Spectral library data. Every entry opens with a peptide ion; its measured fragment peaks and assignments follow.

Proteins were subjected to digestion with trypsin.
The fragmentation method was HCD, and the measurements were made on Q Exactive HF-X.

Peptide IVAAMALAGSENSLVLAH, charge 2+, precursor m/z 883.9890
110.073 13 imm(H)
120.082 25
129.104 13
147.115 28
156.079 14 y1
159.093 20
171.151 36
183.151 14
185.167 12 a2
186.090 11
199.146 44
213.163 16 b2
257.128 18
260.199 11
284.200 19 b3
340.202 17 y3
345.161 11 internal AAMA
355.237 15 b4
404.234 18
458.247 15
557.319 20 b6
588.361 11
718.917 18
719.421 52
719.919 100
744.453 11
774.937 12
775.437 30
784.441 23
809.524 13
858.498 12
1020.491 11
1026.534 34 y10
1097.571 26 y11
1210.657 14 y12
1227.697 15
1228.691 18
1281.694 12 y13
1437.828 15
1438.832 27
Certainty: 0.99

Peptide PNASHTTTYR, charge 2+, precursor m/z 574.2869
110.073 11 imm(H)
129.104 23
136.077 9 imm(Y)
147.115 13
158.094 7 y1-NH3
167.083 12
175.121 20 y1
184.111 13 a2
186.089 6 internal NA
199.110 8
212.106 71 b2
283.143 34 b3
328.210 8
345.217 72
346.220 100
352.166 7 b4-H2O
370.177 11 b4
380.696 7 y6-H2O^2
389.701 15 y6^2
424.211 6 y7-H2O^2
433.217 11 y7^2
439.236 8 y3
459.730 7 y8-H2O^2
468.736 17 y8^2
475.265 6
507.236 8 b5
516.753 9 y9-H2O^2
517.247 14 y9-NH3^2
525.759 41 y9^2
531.242 14
540.285 20 y4
556.769 10
565.280 29 prec-H2O^2
565.777 32 prec-NH3^2
641.333 46 y5
778.393 43 y6
865.428 48 y7
936.464 44 y8
1050.506 27 y9
1061.478 16
Certainty: 0.99

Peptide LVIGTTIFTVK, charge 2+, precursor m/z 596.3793
120.083 27 imm(F)
129.104 5 y1-H2O
130.088 3 y1-NH3
136.077 5
147.115 7 y1
169.136 6
171.115 5 internal IG
175.121 4
185.167 100 a2
187.146 5
197.131 3
213.162 61 b2
246.184 3 y2
300.947 5
333.192 10
347.233 7 y3
399.229 7
424.752 4 y8-H2O^2
441.204 4
446.278 10
481.296 8 y9-H2O^2
494.305 12 y4
498.298 4
514.270 4
541.808 5
542.313 6
547.327 13
607.389 5 y5
694.394 6
702.394 4
708.437 7 y6
762.410 4
793.909 3
794.410 8
809.491 9 y7
848.501 7 y8-H2O
866.509 44 y8
961.579 7 y9-H2O
979.594 56 y9
1078.674 3 y10
Certainty: 0.99